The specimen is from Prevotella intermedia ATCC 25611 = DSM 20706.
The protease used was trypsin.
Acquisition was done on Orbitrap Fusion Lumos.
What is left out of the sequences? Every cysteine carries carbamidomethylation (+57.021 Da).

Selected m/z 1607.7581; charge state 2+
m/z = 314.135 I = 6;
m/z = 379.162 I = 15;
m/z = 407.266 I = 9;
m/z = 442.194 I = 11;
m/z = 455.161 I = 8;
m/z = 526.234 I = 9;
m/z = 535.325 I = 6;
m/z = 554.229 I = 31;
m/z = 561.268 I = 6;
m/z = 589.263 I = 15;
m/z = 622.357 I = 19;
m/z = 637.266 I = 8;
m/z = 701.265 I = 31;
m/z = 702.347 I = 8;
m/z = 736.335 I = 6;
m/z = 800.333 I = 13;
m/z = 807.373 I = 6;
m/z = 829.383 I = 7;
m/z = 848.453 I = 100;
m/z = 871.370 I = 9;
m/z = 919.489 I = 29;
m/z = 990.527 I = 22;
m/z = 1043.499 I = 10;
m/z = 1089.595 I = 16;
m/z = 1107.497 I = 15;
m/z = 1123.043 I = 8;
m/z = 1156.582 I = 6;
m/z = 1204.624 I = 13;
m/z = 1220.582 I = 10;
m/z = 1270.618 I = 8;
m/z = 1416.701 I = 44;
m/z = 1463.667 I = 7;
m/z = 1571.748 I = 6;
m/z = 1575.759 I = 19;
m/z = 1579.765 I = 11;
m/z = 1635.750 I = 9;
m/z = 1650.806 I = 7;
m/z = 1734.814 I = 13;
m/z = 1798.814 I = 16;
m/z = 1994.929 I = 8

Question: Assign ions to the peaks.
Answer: {"314.135": "internal-PES", "407.266": "y3", "442.194": "internal-PESQ", "455.161": "b4", "526.234": "a5", "535.325": "y4", "554.229": "b5", "589.263": "internal-PESQF", "622.357": "y5", "637.266": "b6-CH4SO", "701.265": "b6", "702.347": "internal-PESQFI", "736.335": "b7-CH4SO", "800.333": "b7", "807.373": "b8-CH4SO", "848.453": "y7", "871.370": "b8", "919.489": "y8", "990.527": "y9", "1043.499": "b10-CH4SO", "1089.595": "y10", "1107.497": "b10", "1123.043": "y20^2", "1156.582": "b11-CH4SO", "1204.624": "y11", "1220.582": "b11", "1270.618": "b12-CH4SO", "1416.701": "y13", "1463.667": "b13", "1571.748": "b15-CH4SO", "1575.759": "p-CH4SO^2", "1579.765": "y14", "1635.750": "b15", "1650.806": "y15", "1734.814": "y16-NH3", "1798.814": "b16", "1994.929": "y18"}

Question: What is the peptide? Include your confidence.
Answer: {"(-17.03)-QPDMVM(+15.99)VAVHLNETAYPDDVAAPESQFIK": "99%"}

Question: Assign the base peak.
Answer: The peak at m/z 848.453 is y7: the last 7 residues (PESQFIK), charge 1+.

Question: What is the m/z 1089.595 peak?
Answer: For m/z 1089.595, the assignment is y10: the last 10 residues (VAAPESQFIK), charge 1+.